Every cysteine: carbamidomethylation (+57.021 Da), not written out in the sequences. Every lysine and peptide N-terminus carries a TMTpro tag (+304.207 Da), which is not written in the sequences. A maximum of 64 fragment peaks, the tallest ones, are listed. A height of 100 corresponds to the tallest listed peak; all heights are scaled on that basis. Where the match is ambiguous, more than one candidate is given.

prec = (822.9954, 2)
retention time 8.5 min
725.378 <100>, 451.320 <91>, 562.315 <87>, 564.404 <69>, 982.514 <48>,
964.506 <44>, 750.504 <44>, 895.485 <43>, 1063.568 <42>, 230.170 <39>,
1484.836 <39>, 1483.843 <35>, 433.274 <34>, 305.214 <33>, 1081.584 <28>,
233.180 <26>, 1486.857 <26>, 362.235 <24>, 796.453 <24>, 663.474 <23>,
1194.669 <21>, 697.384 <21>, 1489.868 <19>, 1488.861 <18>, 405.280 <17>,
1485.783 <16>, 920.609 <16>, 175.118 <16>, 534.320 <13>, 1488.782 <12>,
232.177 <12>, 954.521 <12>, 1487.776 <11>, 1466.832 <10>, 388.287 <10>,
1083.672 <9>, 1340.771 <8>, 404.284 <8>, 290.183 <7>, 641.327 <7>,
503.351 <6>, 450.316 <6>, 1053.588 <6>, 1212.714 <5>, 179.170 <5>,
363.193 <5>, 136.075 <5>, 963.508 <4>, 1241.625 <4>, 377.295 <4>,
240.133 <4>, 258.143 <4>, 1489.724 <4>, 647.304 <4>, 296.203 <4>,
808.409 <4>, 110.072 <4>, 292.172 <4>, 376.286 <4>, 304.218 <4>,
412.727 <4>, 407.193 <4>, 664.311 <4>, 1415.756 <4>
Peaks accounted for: 451.32 [y1], 564.40 [y2], 663.47 [y3], 750.50 [y4], 920.61 [y6], 1083.67 [y7], 1212.71 [y8], 362.24 [b1], 433.27 [b2], 562.32 [b3], 725.38 [b4], 895.49 [b6], 982.51 [b7], 1081.58 [b8], 1194.67 [b9], 964.51 [b7-H2O], 1063.57 [b8-H2O], 405.28 [a2], 534.32 [a3], 697.38 [a4], 954.52 [a7], 1053.59 [a8], 240.13 [int. VAS-H2O], 258.14 [int. VAS], 136.08 [imm Y], 305.21 [cleaved tag]
Interpretation: GAEYVASVLK
Match confidence: 0.99
Next best: n/a
Modified residues: only the fixed ones
Chemical formula: C63[13C]14H127N13[15N]4O21
Precursor mass error: +1.2 ppm
Explained intensity: 67%
Cleavages seen: 8 of 9
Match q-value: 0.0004
Protein match: Scinderin (SCIN, Q9Y6U3)
Taxon: Homo sapiens
Neutral mass: 1643.976 Da
Residues whose order the peaks leave open: V5-A6

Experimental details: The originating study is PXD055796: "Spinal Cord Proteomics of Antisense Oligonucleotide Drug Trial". The sample analysed here came from Homo sapiens. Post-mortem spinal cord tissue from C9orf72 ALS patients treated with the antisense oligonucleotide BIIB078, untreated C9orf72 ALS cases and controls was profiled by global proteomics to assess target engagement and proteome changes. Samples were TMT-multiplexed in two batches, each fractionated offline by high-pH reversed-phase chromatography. The protein sample was treated with trypsin for digestion. Acquisition details: instrument Orbitrap Astral, fragmentation HCD.